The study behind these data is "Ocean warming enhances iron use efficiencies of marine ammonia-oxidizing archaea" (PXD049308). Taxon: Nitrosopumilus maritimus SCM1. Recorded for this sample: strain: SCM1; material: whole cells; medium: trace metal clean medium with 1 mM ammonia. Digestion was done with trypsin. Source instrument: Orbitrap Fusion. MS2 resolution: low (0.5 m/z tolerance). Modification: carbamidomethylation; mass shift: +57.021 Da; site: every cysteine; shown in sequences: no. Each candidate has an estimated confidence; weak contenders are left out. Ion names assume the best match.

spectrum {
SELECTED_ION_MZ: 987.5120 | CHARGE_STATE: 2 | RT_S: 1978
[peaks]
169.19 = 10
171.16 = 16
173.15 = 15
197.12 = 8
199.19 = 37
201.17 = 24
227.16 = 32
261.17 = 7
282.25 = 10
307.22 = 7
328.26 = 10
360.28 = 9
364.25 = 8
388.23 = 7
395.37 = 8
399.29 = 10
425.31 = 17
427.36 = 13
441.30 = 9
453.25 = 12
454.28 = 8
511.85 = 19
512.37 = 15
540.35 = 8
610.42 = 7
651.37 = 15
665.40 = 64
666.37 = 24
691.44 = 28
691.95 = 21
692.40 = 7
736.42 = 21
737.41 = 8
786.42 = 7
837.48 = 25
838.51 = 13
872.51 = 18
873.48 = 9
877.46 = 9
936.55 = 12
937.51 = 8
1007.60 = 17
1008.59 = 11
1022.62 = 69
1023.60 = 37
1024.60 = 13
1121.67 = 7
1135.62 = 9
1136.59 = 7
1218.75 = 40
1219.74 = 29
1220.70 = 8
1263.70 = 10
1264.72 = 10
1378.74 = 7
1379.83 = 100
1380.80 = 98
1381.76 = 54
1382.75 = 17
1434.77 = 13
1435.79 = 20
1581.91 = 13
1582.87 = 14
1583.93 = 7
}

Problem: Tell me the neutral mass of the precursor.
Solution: 1973.009 Da; that is (m/z − 1.00728) times 2.

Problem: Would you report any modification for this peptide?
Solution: Negative.

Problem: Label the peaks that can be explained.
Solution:
307.22	y2 +CK
454.28	y3 +F
665.40	y5 +PN
736.42	y6 +A
837.48	y7 +T
936.55	y8 +V
1007.60	y9 +A
1135.62	y10 +Q
1263.70	y12 +GA
1434.77	y14 +GN
199.19	b2 +VV
427.36	b4 +LD
540.35	b5 +L
171.16	a2
399.29	a4
512.37	a5
1378.74	a15
666.37	y5 M+1
737.41	y6 M+1
838.51	y7 M+1
937.51	y8 M+1
1008.59	y9 M+1
1136.59	y10 M+1
1264.72	y12 M+1

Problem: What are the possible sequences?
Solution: VVLDLGNGAQAVTAPNFCK (very strong, 99%)